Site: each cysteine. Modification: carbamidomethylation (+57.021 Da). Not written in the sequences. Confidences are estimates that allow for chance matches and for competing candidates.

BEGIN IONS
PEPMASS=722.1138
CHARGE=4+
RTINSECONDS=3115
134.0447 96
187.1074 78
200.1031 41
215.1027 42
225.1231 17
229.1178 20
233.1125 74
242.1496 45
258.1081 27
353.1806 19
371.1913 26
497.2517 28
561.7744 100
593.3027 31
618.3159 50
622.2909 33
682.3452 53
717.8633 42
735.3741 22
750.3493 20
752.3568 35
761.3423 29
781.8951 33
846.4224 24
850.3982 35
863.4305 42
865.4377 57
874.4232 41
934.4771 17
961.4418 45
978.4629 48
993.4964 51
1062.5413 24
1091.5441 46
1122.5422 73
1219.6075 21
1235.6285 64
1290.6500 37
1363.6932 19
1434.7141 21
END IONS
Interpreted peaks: y1 134.0447, internal-QA 200.1031, y2-H2O 215.1027, internal-ID 229.1178, y2 233.1125, internal-IQ 242.1496, internal-QE 258.1081, internal-EIQ-H2O 353.1806, internal-EIQ 371.1913, b8 2+ 497.2517, b9 2+ 561.7744, b10 2+ 618.3159, b11 2+ 682.3452, b12 2+ 717.8633, b6 752.3568, b13 2+ 781.8951, b7 865.4377, b8 993.4964, b9 1122.5422, b10 1235.6285, b11 1363.6932, b12 1434.7141
Interpretation: KLHDEEIQELQAQIQEQHVQIDVD (confidence 0.90)
Chemical formula: C123H197N35O45; Explained intensity: 62%; Cleavages seen: 10 of 23; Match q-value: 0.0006; Observed mass: 2884.426 Da; Specificity: one end was not made by the enzyme; Stretches of unproven order: K1-E6, I14-D22

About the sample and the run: The material is from Mus musculus. Enzymatic digestion was performed using trypsin. Fragmentation by HCD; spectra measured on Q Exactive.